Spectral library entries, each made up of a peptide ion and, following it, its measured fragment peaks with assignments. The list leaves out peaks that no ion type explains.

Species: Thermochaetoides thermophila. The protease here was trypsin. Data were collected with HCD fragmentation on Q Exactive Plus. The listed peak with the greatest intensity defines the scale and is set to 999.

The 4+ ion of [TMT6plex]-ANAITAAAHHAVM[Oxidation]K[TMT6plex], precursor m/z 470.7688
110.071 140 immonium H
145.097 43 int TA-CO
173.092 42 int TA
209.103 54 int AH
230.170 101 tag ion
244.128 30 int TAA
273.212 27 a1
275.125 42 int HH
280.140 37 int AAH
301.206 57 b1
351.177 35 int AAAH
376.275 127 y1
383.741 59 y5-CH4SO++
415.249 384 b2
415.740 92 y5++
417.198 26 int AAHH
452.271 45 y6-CH4SO++
458.291 287 a3
484.270 89 y6++
486.286 999 b3
519.788 54 y7++
523.309 126 y2
525.796 59 b9++
555.307 102 y8++
558.380 145 y3-CH4SO
558.827 69 y9-CH4SO++
571.375 41 a4
590.825 99 y9++
599.370 175 b4
609.350 202 y10-CH4SO++
622.378 79 y3
629.417 248 y4-CH4SO
641.349 201 y10++
682.408 68 b5-H2O
693.416 134 y4
700.418 42 b5
766.476 178 y5-CH4SO
830.475 93 y5
Est. probability: 99%

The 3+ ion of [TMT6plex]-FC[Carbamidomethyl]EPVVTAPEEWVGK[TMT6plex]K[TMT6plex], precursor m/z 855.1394
159.092 165 immonium W
169.133 103 int PV-CO
197.128 119 int PV
227.102 142 int EP
230.170 810 tag ion
349.243 89 a1
356.144 181 int PEE
376.274 444 y1
377.238 236 b1
395.779 138 y3++
445.313 97 y4++
537.268 208 b2
538.353 248 y5++
602.875 142 y6++
638.316 259 a3
666.311 999 b3
715.923 836 y8++
751.440 213 y9++
763.367 109 b4
790.553 787 y3
834.436 144 a5
849.138 213 p-H2O+++
851.499 173 y11++
862.431 747 b5
889.622 353 y4
933.506 87 a6
949.559 448 y13++
961.501 493 b6
1044.544 114 b7-H2O
1062.549 250 b7
1075.701 188 y5
1094.088 122 y15++
1094.586 206 b15++
1115.573 124 b8-H2O
1133.583 432 b8
1430.838 534 y8
1488.719 102 b11
Est. probability: 99%

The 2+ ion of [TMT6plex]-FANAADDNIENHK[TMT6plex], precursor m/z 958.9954
110.071 81 immonium H
230.169 999 tag ion
349.242 228 a1
376.275 572 y1
377.237 408 b1
420.279 77 a2
448.274 248 b2
513.333 489 y2
534.322 48 a3
562.316 365 b3
605.358 146 a4
610.349 49 y3-NH3
627.376 370 y3
633.354 336 b4
676.395 50 a5
704.391 212 b5
756.419 297 y4
819.417 506 b6
869.503 116 y5
934.445 595 b7
949.988 325 p-H2O++
950.484 848 p-NH3++
966.515 128 y6-NH3
983.545 522 y6
1048.487 333 b8
1081.549 64 y7-NH3
1098.571 345 y7
1133.573 56 a9
1161.573 198 b9
1213.598 192 y8
1284.633 205 y9
1290.614 266 b10
1355.671 87 y10
1387.618 48 b11-NH3
1404.653 264 b11
1452.679 50 y11-NH3
1469.701 132 y11
1540.749 168 y12
Est. probability: 99%